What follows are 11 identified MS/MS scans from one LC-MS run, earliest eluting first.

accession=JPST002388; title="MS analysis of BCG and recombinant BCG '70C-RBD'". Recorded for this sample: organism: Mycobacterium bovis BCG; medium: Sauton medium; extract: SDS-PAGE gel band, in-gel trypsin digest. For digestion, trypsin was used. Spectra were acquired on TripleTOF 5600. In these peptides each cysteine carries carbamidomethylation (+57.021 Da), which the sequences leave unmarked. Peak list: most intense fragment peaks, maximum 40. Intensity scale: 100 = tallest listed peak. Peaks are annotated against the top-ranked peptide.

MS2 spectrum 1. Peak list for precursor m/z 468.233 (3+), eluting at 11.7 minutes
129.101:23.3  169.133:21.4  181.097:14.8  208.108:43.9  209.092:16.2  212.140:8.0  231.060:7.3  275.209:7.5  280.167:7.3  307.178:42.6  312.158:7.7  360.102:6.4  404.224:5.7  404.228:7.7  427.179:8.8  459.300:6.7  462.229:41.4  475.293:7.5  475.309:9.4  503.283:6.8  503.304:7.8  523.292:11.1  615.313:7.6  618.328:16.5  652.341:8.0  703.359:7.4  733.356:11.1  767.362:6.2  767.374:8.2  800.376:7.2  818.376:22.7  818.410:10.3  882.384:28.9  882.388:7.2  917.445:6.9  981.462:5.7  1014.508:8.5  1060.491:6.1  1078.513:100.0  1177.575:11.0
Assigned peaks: 129.101 [y1-H2O], 208.108 [b2-H2O], 209.092 [b2-NH3], 231.060 [DD internal], 275.209 [y2], 307.178 [b3-H2O], 312.158 [PVD internal], 360.102 [DDE internal], 404.228 [b4-H2O], 427.179 [PVDD internal], 459.300 [y4-CH4SO], 462.229 [prec-H2O+++], 503.304 [b5-H2O], 523.292 [y4], 618.328 [b6-H2O], 652.341 [y5], 703.359 [y6-CH4SO], 733.356 [b7-H2O], 767.362 [y6], 882.388 [y7], 981.462 [b9], 1014.508 [y9-CH4SO], 1060.491 [y9-H2O], 1078.513 [y9], 1177.575 [y10]
Match: QPVPVDDETM(ox)KK (0.99)
Mods: oxidation on M10

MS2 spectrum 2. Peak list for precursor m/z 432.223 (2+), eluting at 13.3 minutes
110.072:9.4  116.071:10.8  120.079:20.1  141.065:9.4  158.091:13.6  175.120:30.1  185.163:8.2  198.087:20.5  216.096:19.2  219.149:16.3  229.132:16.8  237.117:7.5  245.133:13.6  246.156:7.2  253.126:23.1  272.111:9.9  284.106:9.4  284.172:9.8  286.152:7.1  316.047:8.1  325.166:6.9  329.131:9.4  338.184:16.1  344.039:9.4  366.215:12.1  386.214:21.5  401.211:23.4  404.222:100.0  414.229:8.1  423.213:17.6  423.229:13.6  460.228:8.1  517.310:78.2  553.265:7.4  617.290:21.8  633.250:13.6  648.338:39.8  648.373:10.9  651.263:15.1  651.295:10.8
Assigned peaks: 158.091 [y1-NH3], 175.120 [y1], 198.087 [b3-H2O], 216.096 [b3], 229.132 [y2-NH3], 245.133 [ML internal], 246.156 [y2], 329.131 [b4-H2O], 386.214 [y4-H2O], 404.222 [y4], 423.213 [prec-H2O++], 460.228 [b5], 517.310 [y5], 648.338 [y6]
Match: GGTMLGTAR (0.99)
Mods: none

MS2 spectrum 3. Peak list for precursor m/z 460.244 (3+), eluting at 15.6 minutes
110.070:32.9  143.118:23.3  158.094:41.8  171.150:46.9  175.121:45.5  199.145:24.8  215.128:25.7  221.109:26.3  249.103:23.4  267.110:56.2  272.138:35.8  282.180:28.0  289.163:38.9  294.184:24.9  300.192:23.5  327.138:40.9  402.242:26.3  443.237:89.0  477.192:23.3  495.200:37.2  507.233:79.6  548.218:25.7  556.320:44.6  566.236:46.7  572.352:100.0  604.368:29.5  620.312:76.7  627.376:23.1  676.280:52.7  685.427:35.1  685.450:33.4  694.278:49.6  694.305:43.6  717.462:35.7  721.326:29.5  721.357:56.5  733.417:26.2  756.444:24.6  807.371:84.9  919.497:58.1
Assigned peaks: 110.070 [imm. H], 158.094 [y1-NH3], 175.121 [y1], 249.103 [b2-H2O], 267.110 [b2], 272.138 [y3-NH3], 289.163 [y3], 402.242 [y4], 477.192 [b4-H2O], 495.200 [b4], 548.218 [b5-H2O], 566.236 [b5], 572.352 [y6], 676.280 [b6-H2O], 685.427 [y7], 694.278 [b6], 807.371 [b7]
Match: EHNNAQLIGIGGR (0.99)
Mods: none

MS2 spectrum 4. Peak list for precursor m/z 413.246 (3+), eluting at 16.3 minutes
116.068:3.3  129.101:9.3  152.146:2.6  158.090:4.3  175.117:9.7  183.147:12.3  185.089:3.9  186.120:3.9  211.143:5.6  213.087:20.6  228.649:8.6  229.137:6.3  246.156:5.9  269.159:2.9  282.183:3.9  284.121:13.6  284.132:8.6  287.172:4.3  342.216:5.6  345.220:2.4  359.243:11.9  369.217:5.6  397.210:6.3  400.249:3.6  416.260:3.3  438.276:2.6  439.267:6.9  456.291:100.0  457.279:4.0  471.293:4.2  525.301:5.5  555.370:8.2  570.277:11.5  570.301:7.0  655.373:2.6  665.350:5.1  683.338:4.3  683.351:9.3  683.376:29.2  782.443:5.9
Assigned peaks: 158.090 [y1-NH3], 175.117 [y1], 183.147 [PL-CO internal], 185.089 [PD-CO internal], 186.120 [GK internal], 211.143 [PL internal], 213.087 [PD internal], 228.649 [y4++], 229.137 [y2-NH3], 246.156 [y2], 269.159 [b3-H2O], 282.183 [PLA internal], 284.121 [PDA internal], 287.172 [b3], 342.216 [y3-NH3], 359.243 [y3], 397.210 [PDAL internal], 438.276 [y4-H2O], 439.267 [y4-NH3], 456.291 [y4], 555.370 [y5], 570.277 [b6], 655.373 [a7], 665.350 [b7-H2O], 683.376 [b7], 782.443 [b8]
Match: TGKPDALVPLAR (0.99)
Mods: none

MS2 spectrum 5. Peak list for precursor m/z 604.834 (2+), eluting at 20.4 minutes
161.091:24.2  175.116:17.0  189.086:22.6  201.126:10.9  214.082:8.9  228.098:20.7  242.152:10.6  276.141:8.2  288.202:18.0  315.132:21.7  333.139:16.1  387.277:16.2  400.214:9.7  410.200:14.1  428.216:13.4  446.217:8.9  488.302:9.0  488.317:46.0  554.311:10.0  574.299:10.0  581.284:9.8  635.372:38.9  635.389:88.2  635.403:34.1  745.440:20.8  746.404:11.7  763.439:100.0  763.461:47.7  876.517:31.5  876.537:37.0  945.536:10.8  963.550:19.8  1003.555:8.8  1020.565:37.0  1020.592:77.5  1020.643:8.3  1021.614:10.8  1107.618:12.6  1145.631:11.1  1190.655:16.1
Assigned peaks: 161.091 [a2], 175.116 [y1], 189.086 [b2], 201.126 [SL internal], 228.098 [b3-H2O], 242.152 [LQ internal], 288.202 [y2], 315.132 [b4-H2O], 333.139 [b4], 387.277 [y3], 428.216 [b5-H2O], 446.217 [b5], 488.317 [y4], 554.311 [y10++], 574.299 [b6], 635.389 [y5], 745.440 [y6-H2O], 746.404 [y6-NH3], 763.439 [y6], 876.537 [y7], 945.536 [y8-H2O], 963.550 [y8], 1003.555 [y9-NH3], 1020.592 [y9], 1107.618 [y10]
Match: TSGSLQFTVLR (0.99)
Mods: none

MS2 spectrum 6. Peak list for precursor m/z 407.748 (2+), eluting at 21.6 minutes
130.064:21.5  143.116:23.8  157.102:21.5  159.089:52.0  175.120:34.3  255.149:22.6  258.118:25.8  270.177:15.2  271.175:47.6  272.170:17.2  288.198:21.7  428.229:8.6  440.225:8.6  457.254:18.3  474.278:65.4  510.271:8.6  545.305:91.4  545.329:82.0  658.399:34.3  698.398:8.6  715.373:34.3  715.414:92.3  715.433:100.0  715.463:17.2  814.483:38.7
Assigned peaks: 157.102 [b2], 159.089 [imm. W], 175.120 [y1], 270.177 [b3], 271.175 [y2-NH3], 288.198 [y2], 428.229 [GIAW internal], 457.254 [y3-NH3], 474.278 [y3], 545.329 [y4], 658.399 [y5], 698.398 [y6-NH3], 715.433 [y6], 814.483 [prec]
Match: VGIAWLR (0.99)
Mods: none

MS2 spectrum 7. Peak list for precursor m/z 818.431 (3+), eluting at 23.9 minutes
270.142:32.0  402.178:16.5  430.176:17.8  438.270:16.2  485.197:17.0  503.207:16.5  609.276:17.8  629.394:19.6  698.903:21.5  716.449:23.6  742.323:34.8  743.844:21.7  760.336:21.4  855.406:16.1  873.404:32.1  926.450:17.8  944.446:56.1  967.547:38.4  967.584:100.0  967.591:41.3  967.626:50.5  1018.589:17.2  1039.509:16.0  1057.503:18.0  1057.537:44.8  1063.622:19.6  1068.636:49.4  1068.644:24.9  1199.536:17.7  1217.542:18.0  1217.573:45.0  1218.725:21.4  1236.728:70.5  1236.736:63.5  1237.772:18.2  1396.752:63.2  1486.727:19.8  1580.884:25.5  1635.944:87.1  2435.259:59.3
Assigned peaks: 270.142 [PAT internal], 430.176 [CPAT internal], 438.270 [PQLV internal], 485.197 [b6-H2O], 503.207 [b6], 629.394 [y6], 698.903 [y13++], 742.323 [b8-H2O], 760.336 [b8], 855.406 [b9-H2O], 873.404 [b9], 926.450 [b10-H2O], 944.446 [b10], 967.547 [y18-NH3++], 967.591 [y9], 1039.509 [b11-H2O], 1057.537 [b11], 1068.644 [y10], 1199.536 [b12-H2O], 1217.573 [b12], 1218.725 [y12-H2O], 1236.728 [y12], 1396.752 [y13], 1486.727 [b15], 1580.884 [y15]
Match: TAGSGEAWLAICPATPQLVQVGVK (0.90)
Mods: only the fixed ones

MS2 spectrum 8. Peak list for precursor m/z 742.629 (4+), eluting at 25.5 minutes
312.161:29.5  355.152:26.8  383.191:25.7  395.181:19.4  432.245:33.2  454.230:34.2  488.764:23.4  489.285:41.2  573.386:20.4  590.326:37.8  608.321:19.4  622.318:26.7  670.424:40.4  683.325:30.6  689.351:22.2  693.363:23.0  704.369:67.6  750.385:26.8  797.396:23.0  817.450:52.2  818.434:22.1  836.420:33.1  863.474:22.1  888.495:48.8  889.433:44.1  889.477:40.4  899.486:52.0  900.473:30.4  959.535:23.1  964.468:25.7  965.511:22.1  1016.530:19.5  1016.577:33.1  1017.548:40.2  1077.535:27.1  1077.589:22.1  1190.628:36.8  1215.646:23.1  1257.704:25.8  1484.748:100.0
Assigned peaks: 312.161 [b3], 383.191 [b4], 432.245 [y4], 454.230 [b5], 489.285 [y5], 590.326 [y6], 704.369 [y7], 817.450 [y8], 818.434 [b9-H2O], 836.420 [b9], 888.495 [y9], 889.433 [y19++], 959.535 [y10], 964.468 [b11], 1016.530 [y11], 1077.535 [b12], 1190.628 [b13], 1257.704 [y14]
Match: VDPAADPAVAGLLGCGVM(ox)AGLGAAINTGGVTR (0.99)
Mods: oxidation on M18

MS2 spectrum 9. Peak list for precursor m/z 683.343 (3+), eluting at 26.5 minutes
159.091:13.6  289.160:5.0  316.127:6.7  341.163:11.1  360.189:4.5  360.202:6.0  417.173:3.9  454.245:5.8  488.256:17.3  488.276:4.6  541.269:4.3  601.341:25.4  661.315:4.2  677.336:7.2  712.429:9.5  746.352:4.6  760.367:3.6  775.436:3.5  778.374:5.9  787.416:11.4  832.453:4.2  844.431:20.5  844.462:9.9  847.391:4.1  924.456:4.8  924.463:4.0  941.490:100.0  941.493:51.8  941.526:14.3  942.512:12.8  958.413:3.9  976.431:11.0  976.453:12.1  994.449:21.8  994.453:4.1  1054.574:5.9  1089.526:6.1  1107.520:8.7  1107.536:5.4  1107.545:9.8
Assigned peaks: 159.091 [imm. W], 289.160 [y2], 316.127 [b2], 341.163 [PGW internal], 360.202 [y3], 417.173 [b3], 454.245 [LPGW internal], 488.256 [y4], 601.341 [y5], 677.336 [b5], 760.367 [b6-H2O], 778.374 [b6], 787.416 [y6], 844.431 [y7], 847.391 [b7-H2O], 924.463 [y8-NH3], 941.493 [y8], 942.512 [y8 isotope], 976.431 [b8-H2O], 994.453 [b8], 1054.574 [y9], 1089.526 [b9-H2O], 1107.536 [b9]
Match: WETFLTSELPGWLQANR (0.99)
Mods: none

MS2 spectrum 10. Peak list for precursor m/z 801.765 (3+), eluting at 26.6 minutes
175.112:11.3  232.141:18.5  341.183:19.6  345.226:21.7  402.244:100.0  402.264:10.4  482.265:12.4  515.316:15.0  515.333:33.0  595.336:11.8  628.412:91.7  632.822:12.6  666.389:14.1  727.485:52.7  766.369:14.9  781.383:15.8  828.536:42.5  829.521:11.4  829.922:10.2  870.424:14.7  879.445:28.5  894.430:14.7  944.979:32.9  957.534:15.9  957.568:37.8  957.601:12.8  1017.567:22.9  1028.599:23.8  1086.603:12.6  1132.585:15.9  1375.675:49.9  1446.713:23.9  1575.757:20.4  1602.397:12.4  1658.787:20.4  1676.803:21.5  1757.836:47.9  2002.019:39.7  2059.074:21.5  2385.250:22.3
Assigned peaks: 175.112 [y1], 232.141 [y2], 345.226 [y3], 402.244 [y4], 482.265 [b5], 515.333 [y5], 595.336 [b6], 628.412 [y6], 666.389 [b7], 727.485 [y7], 828.536 [y8], 829.922 [b16-H2O++], 879.445 [b17-H2O++], 944.979 [b18++], 957.568 [y9], 1017.567 [b10], 1028.599 [y10], 1086.603 [b21++], 1132.585 [b11], 1375.675 [b13], 1446.713 [b14], 1575.757 [b15], 1658.787 [b16-H2O], 1676.803 [b16], 1757.836 [b17-H2O], 2002.019 [b19], 2059.074 [b20]
Match: DGPVLLAHTLDDQAETVLLGLGR (0.99)
Mods: none

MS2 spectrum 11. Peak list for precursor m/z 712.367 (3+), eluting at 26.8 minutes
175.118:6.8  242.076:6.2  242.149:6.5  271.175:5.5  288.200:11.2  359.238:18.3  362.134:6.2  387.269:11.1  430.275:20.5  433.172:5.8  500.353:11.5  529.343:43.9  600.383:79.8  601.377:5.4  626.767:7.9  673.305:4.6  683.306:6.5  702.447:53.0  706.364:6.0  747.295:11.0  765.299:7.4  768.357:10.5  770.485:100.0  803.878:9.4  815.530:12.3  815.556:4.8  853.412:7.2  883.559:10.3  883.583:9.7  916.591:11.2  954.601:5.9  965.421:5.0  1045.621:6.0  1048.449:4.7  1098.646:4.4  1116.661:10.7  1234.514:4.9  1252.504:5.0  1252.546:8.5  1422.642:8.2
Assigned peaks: 175.118 [y1], 242.149 [ALG internal], 271.175 [y2-NH3], 288.200 [y2], 359.238 [y3], 362.134 [b3-H2O], 430.275 [y4], 433.172 [b4-H2O], 529.343 [y5], 600.383 [y6], 601.377 [y6 isotope], 706.364 [prec-H2O+++], 747.295 [b7-H2O], 765.299 [b7], 770.485 [y8], 883.583 [y9], 954.601 [y10], 965.421 [b9], 1048.449 [b10-H2O], 1234.514 [b12-H2O], 1252.546 [b12], 1422.642 [b14]
Match: ESYAENASLTDALGIAVAALR (0.99)
Mods: none